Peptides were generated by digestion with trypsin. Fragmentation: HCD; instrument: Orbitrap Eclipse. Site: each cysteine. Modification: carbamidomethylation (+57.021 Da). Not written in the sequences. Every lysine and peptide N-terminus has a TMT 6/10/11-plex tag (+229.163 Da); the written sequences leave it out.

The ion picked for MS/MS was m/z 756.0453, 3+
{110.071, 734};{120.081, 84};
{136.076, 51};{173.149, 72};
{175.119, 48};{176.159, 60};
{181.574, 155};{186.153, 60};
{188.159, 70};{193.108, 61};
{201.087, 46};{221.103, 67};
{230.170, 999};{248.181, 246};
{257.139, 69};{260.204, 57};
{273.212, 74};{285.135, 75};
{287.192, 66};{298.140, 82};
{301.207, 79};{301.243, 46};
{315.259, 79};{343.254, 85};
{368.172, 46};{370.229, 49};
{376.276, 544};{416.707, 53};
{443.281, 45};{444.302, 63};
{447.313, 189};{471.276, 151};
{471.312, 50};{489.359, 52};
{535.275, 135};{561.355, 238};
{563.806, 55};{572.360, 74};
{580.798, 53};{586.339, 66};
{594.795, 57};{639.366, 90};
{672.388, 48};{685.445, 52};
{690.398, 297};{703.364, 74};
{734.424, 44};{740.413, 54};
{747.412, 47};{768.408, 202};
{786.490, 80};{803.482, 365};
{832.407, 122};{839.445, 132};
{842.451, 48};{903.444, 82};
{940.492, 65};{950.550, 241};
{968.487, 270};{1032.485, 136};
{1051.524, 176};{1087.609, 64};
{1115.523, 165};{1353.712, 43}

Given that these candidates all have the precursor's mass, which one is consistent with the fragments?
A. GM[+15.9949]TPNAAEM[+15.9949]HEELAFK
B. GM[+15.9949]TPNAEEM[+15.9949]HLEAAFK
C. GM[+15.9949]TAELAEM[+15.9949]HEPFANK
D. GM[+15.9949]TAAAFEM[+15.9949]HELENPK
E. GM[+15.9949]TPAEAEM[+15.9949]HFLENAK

Choose E, GM[+15.9949]TPAEAEM[+15.9949]HFLENAK.

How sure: confident
Explained peaks:
mz,ion
110.071,immonium H
120.081,immonium F
201.087,internal-AE
230.170,cleaved tag
257.139,internal-HF-CO
285.135,internal-HF
287.192,b1+
298.140,internal-PAE
370.229,b2-CH4SO+
376.276,y1+
447.313,y2+
471.276,b3-CH4SO+
535.275,b3+
561.355,y3+
639.366,b5-CH4SO+
672.388,y4-H2O+
690.398,y4+
703.364,b5+
768.408,b6-CH4SO+
803.482,y5+
832.407,b6+
839.445,b7-CH4SO+
903.444,b7+
950.550,y6+
968.487,b8-CH4SO+
1032.485,b8+
1087.609,y7+
1115.523,b9-CH4SO+